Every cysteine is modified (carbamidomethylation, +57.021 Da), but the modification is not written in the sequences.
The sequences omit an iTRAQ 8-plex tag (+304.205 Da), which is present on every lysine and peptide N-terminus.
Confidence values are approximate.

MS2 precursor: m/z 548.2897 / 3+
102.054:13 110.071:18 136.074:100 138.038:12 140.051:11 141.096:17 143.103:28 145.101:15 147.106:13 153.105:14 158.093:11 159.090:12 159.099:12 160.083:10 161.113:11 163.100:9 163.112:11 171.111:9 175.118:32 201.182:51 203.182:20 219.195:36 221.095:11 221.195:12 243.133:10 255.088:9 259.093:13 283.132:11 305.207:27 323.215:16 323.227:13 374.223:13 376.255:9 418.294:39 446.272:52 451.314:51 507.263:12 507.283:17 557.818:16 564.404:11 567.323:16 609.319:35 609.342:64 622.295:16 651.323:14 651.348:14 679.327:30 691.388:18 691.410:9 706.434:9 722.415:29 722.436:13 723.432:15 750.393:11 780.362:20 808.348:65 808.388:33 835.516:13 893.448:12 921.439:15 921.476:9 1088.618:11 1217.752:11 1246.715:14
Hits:
* SDN(deam)GEILYGLTR, 0.99
Formula: C64[13C]7H115N18[15N]O25 | Calculated monoisotopic mass: 1641.8517 Da | Mass error: -2.7 ppm | Share of listed intensity explained: 38% | Bond coverage: 8 of 11 | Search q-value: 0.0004 | Protein match: O-methyltransferase domain-containing protein (Ahy_B08g093550, A0A444Y6D7) | Neutral mass: 1641.847 Da
Fragment matches:
175.12 y1
446.27 y4
609.34 y5
722.42 y6
835.52 y7
507.26 b2
622.30 b3
679.33 b4
808.35 b5
921.44 b6
158.09 y1-NH3
651.32 a4
780.36 a5
893.45 a6
102.05 imm(E)
136.07 imm(Y)

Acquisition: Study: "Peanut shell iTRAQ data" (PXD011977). The sample was obtained from Arachis hypogaea. Experimental condition: run type: fraction series; material: shell; extract: high-pH reversed-phase peptide fraction; itraq channels: mixed treatment conditions. Digestion protease: trypsin. Source instrument: TripleTOF 5600.